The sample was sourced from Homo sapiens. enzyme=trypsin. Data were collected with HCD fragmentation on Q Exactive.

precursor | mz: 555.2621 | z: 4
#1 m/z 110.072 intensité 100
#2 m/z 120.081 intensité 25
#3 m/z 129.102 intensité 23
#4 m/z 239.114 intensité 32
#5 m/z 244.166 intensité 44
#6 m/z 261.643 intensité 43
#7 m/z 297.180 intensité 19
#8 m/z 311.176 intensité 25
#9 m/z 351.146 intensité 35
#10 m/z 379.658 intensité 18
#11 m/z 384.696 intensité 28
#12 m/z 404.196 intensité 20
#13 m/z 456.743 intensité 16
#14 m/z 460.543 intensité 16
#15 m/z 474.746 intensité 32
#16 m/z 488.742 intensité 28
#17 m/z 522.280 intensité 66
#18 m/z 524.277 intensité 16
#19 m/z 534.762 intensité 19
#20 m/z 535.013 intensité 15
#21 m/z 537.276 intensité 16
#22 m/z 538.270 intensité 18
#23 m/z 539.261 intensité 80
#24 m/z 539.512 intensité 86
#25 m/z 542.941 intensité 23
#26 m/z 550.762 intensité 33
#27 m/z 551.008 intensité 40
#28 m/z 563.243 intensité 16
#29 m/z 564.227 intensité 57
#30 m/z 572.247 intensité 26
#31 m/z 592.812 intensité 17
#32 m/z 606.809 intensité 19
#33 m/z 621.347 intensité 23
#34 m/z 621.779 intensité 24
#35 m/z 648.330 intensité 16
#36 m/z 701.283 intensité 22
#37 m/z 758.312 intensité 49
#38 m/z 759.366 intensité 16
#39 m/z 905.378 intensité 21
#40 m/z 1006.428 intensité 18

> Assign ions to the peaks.
244.166 y2
404.196 y3
564.227 y4
701.283 y5
351.146 y5++
758.312 y6
379.658 y6++
905.378 y7
1006.428 y8
572.247 y9++
621.779 y10++
460.543 y11+++
522.280 b4
261.643 b4++
621.347 b5
311.176 b5++
384.696 b6++
488.742 b8++
538.270 b9++
606.809 b10++
759.366 b13++
129.102 y1-H2O
563.243 y9-H2O++
648.330 b11-H2O++
539.261 parent-CH4SO++++
550.762 parent-H2O++++
551.008 parent-NH3++++
239.114 int. HT
110.072 Imm-H
120.081 Imm-F
539.512 parent-CH4SO++++ iso1

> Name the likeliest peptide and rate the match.
- LRHDVM[Oxidation]AHVHTFGHC[Carbamidomethyl]C[Carbamidomethyl]PK (prob. 0.99)

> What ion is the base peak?
Assignment for m/z 110.072: Imm-H, i.e. the immonium ion of histidine.

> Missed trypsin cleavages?
Missed cleavages: 1; C-terminal to R2.